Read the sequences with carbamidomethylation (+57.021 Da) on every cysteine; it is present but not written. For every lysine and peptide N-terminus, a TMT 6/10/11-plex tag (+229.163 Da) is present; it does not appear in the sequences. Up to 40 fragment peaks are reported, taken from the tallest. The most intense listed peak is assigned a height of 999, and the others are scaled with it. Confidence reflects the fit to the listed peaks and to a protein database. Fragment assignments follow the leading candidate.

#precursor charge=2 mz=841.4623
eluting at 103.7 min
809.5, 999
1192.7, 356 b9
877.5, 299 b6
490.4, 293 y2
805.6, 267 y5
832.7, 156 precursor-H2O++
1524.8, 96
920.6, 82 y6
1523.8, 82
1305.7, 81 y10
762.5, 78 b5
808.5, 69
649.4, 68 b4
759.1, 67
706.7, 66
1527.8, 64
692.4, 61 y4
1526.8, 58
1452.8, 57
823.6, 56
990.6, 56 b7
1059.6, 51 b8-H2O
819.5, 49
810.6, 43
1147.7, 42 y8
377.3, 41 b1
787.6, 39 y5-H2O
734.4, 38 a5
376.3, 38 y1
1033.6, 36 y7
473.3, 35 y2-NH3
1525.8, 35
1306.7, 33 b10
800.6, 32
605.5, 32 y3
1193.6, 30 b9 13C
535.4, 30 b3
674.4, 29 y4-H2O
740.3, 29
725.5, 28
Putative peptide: FGTNIDLSDNK
Confidence: secure, 99%
Next best: none
Modified residues: only the fixed ones; Formula: C68[13C]8H122N16[15N]2O24; Monoisotopic mass: 1680.9088 Da; Mass error: +0.7 ppm; Intensity explained: 55%; Backbone bonds with an ion: 9 of 10; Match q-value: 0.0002; Source protein: Histone demethylase UTY (UTY, O14607); Taxon: Homo sapiens

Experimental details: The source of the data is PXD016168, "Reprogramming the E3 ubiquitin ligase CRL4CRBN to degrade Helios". Origin (species): Homo sapiens. Sample details: run type: fraction series; strain: Jurkat; material: cells; health: T-cell acute lymphoblastic leukemia cell line; time: 4 hours; tmt channels: vehicle (DMSO) x3, ALV1 1 µM, ALV2 1 µM; fraction: 24. Protease used: trypsin. Precursors were fragmented using CID; instrument: Orbitrap Fusion Lumos. Expect fragment mass errors of up to 0.5 m/z.